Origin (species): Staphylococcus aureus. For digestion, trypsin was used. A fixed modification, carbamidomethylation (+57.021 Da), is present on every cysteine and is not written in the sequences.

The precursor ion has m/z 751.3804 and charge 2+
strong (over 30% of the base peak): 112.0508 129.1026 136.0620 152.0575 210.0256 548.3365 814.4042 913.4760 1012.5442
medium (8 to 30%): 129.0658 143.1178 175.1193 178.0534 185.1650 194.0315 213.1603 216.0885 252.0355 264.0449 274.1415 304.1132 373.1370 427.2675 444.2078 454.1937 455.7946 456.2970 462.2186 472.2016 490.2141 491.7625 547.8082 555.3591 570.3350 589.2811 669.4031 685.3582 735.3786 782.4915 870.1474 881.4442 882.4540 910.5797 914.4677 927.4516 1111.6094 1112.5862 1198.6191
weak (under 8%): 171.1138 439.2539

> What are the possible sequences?
#1 TN(deam)SSVVVEDNPAIR (0.99)

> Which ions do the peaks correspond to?
175.1193 -> y1 | 274.1415 -> SSV internal | 304.1132 -> b3 | 373.1370 -> b4-H2O | 456.2970 -> y4 | 462.2186 -> a5 | 472.2016 -> b5-H2O | 490.2141 -> b5 | 570.3350 -> y5 | 589.2811 -> b6 | 685.3582 -> y6 | 814.4042 -> y7 | 913.4760 -> y8 | 1012.5442 -> y9 | 1111.6094 -> y10

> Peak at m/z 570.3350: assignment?
The ion y5 accounts for m/z 570.3350: the last 5 residues (NPAIR), charge 1+.

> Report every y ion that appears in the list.
y1, y4, y5, y6, y7, y8, y9 and y10.